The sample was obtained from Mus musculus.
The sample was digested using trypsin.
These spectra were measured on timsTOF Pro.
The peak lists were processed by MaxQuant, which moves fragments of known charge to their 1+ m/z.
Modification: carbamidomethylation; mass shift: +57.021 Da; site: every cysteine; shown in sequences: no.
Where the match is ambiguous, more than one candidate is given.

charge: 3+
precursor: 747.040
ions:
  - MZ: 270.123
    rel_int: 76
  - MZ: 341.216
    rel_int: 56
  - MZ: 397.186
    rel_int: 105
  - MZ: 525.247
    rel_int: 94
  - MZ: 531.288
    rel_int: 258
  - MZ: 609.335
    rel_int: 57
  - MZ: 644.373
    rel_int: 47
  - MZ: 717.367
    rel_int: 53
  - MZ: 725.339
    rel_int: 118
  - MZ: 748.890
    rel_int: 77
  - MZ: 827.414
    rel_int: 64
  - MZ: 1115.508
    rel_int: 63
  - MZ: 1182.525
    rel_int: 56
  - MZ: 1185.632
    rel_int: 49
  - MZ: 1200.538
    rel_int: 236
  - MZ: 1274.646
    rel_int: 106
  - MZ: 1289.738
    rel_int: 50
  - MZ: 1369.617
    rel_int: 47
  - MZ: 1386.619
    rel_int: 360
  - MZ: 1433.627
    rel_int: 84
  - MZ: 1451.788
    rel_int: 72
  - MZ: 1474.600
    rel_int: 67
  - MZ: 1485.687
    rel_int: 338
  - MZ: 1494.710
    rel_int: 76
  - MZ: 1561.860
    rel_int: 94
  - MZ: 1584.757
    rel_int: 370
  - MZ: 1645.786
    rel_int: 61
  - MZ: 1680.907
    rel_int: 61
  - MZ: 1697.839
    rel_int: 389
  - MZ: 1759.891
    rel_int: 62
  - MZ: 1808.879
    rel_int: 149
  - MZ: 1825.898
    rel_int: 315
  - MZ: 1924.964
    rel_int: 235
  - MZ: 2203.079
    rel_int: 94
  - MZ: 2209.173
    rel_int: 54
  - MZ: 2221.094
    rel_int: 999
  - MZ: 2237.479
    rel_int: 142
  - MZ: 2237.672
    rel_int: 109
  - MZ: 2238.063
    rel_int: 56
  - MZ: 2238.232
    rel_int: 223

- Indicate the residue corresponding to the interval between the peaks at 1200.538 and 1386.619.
  Subtraction gives 186.081, which matches the residue mass of tryptophan (W) (186.079).

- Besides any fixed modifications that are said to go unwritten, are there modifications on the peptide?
  No, none.

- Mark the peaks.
  341.216 -> internal VQL, 397.186 -> b3-NH3, 525.247 -> b4-NH3, 531.288 -> y5, 644.373 -> y6, 1182.525 -> y11-H2O, 1200.538 -> y11, 1386.619 -> y12, 1485.687 -> y13, 1584.757 -> y14, 1697.839 -> y15, 1808.879 -> y16-NH3, 1825.898 -> y16, 1924.964 -> y17

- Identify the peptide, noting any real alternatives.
  QWVQLVVWSCGDHLPTASR
Confidence in the match: confident

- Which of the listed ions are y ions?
  y5, y6, y11, y12, y13, y14, y15, y16 and y17.